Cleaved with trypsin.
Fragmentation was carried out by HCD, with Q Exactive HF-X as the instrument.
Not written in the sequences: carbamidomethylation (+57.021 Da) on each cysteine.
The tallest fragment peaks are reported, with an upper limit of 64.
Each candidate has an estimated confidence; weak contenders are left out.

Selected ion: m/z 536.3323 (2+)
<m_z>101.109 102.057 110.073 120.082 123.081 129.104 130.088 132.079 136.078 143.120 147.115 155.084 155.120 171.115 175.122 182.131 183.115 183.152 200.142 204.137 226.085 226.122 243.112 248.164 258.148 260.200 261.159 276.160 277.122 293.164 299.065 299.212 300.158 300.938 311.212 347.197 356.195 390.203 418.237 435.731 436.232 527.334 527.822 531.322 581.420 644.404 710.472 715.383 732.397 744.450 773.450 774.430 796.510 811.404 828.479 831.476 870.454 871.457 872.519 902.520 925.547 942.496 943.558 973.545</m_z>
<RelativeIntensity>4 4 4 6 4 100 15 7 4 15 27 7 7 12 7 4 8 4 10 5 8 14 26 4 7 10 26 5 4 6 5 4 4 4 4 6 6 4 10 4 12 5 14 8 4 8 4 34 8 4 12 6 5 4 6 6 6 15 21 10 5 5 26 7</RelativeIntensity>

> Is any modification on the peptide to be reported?
The answer is no.

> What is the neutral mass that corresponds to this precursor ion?
The value is 1070.650 Da, the product of (m/z − 1.00728) and 2.

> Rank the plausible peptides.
{"KAVEIIAAEK": "99%"}

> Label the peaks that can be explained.
* 101.109 = a1
* 102.057 = Imm-E
* 129.104 = y1-H2O
* 130.088 = y1-NH3
* 147.115 = y1
* 182.131 = b2-H2O
* 183.115 = b2-NH3
* 200.142 = b2
* 258.148 = y2-H2O
* 276.160 = y2
* 299.212 = b3
* 300.158 = int AVE
* 347.197 = y3
* 418.237 = y4
* 527.822 = prec-NH3^2
* 531.322 = y5
* 644.404 = y6
* 773.450 = y7
* 796.510 = b8
* 872.519 = y8
* 925.547 = b9
* 943.558 = y9

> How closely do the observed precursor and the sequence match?
The calculated m/z equals 536.3241; accordingly, the error equals +15.4 ppm.

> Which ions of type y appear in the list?
y1, y2, y3, y4, y5, y6, y7, y8 and y9.

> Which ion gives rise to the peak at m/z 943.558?
m/z 943.558 is identified as y9, representing the last 9 residues (AVEIIAAEK), charge 1+.

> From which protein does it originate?
cysteine desulfurase (RAK27_16445, A0AAW9K7R8, Carnobacterium maltaromaticum), residues 248 to 257.